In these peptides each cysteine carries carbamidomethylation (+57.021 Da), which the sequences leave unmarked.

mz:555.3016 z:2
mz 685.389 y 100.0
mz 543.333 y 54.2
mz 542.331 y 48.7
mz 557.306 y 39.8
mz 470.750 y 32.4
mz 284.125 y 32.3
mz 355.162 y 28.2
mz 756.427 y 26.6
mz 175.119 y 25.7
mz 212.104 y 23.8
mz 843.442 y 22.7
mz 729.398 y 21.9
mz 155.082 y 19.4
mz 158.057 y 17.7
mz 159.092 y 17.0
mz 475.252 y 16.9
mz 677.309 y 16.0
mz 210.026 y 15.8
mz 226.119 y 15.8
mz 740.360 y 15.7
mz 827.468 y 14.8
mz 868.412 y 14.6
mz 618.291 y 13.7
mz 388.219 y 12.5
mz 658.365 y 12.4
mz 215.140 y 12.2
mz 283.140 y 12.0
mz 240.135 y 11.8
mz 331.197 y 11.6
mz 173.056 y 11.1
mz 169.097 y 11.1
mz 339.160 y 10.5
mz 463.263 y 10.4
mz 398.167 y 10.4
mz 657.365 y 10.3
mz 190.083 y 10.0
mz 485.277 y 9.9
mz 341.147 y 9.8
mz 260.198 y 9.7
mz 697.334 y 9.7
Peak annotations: y2 at 260.198; y5 at 542.331; y6 at 657.365
Candidate sequences:
1) LGPNADPANLK [strong]
Modifications: none
Explained intensity: 8%
Cleavages seen: 3 of 10
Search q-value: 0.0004
Protein's organism: Chlamydomonas reinhardtii
Residues whose order the peaks leave open: L1-A5, P7-N9, L10-K11

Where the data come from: The analysed material came from Chlamydomonas reinhardtii. Proteins were proteolysed with trypsin. Tandem mass spectra were obtained on Orbitrap Exploris 480.